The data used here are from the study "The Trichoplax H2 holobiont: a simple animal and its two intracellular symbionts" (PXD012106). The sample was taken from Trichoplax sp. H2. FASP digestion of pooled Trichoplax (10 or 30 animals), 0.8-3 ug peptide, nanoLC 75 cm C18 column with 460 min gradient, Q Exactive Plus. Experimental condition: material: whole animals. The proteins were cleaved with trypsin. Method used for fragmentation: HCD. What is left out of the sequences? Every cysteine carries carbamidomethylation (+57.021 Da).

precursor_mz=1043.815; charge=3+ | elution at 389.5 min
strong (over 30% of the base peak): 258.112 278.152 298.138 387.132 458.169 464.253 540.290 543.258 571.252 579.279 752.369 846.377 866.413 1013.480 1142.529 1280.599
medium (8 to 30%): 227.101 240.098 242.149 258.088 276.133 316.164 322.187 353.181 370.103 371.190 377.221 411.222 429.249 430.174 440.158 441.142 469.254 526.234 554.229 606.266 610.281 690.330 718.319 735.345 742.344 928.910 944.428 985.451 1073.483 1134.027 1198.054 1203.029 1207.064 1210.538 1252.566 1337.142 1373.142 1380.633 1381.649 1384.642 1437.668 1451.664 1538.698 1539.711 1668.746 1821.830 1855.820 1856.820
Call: CPEALFQPAFLGMESAGIHETTYN(deam)SVMK
Certainty: firm, 99%
Theoretical neutral mass: 3128.4293 Da
Share of listed intensity explained: 63%
Backbone bonds with an ion: 18 of 27
Protein match: Actin (actin, Q7YTV5)
Assignments:
int PE	227.101
int AGI	242.149
b2	258.088
int FQ	276.133
y2	278.152
int PEA	298.138
int PAF	316.164
y3	377.221
b3	387.132
int PEAL	411.222
int PAFL	429.249
a4	430.174
b4-H2O	440.158
b4	458.169
y4	464.253
a5	543.258
b5	571.252
y5	579.279
a6	690.330
b6	718.319
y6	742.344
b7	846.377
y8	944.428
y9	1073.483
y21-NH3++	1134.027
y21++	1142.529
y22-NH3++	1198.054
y10	1210.538
y12	1380.633
y13	1451.664
y14	1538.698
y14 isotope	1539.711
y17	1855.820
y17 isotope	1856.820